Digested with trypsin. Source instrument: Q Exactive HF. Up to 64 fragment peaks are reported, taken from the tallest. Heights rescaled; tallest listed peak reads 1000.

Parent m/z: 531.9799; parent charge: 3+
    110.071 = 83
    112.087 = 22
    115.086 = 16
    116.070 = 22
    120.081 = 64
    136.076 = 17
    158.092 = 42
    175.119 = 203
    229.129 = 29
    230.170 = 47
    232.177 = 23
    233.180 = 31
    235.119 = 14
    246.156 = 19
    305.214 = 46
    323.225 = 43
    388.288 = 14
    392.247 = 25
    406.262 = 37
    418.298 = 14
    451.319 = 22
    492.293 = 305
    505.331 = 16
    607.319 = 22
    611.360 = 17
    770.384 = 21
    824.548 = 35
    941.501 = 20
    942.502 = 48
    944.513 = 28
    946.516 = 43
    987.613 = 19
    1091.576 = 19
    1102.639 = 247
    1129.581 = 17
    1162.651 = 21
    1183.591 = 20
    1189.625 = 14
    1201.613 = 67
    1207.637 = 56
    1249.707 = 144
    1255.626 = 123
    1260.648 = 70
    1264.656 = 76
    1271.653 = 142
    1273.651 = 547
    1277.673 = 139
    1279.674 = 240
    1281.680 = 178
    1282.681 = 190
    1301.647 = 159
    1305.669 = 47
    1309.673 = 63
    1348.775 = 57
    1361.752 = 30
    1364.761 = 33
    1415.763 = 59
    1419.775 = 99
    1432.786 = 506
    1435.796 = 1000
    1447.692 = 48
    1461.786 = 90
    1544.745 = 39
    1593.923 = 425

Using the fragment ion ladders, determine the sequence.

The neutral mass of the precursor (m/z 531.9799, 3+) is 1592.918 Da.

With water plus a proton (19.018) as the starting point, the y ladder from the C-terminus reads:
y1 175.119: +156.101 = R
y2 246.156: +71.037 = A
y4 492.293: +246.137 = a gap consistent with F + V
y5 607.319: +115.026 = D
y6 770.384: +163.065 = Y
The whole peptide (MH+) lies 823.54 above the last y ion, matching a gap consistent with K(+304.21) + S, after taking off the terminal +304.21

Series: b; read from: N-terminus; start: a proton (1.007):
b1 392.247: +391.240 = S with the terminal +304.21
b2 824.548: +432.301 = K(+304.21)
b3 987.613: +163.065 = Y
b4 1102.639: +115.026 = D
b5 1249.707: +147.068 = F
b6 1348.775: +99.068 = V
From: last b ion; to: whole peptide (MH+ - H2O); difference: 227.14 = a gap consistent with A + R, or L/I + N, or Q + V

Sequence matched: [TMTpro]-SK[TMTpro]YDFVAR (theoretical mass 1592.917 Da).

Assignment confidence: 99%
Ions assigned:
| m/z | ion |
|---|---|
| 112.087 | immonium R-NH3 |
| 120.081 | immonium F |
| 136.076 | immonium Y |
| 158.092 | y(1)-NH3 |
| 175.119 | y(1) |
| 229.129 | y(2)-NH3 |
| 246.156 | y(2) |
| 305.214 | cleaved tag |
| 392.247 | b(1) |
| 492.293 | y(4) |
| 607.319 | y(5) |
| 770.384 | y(6) |
| 824.548 | b(2) |
| 987.613 | b(3) |
| 1102.639 | b(4) |
| 1249.707 | b(5) |
| 1348.775 | b(6) |
| 1593.923 | precursor |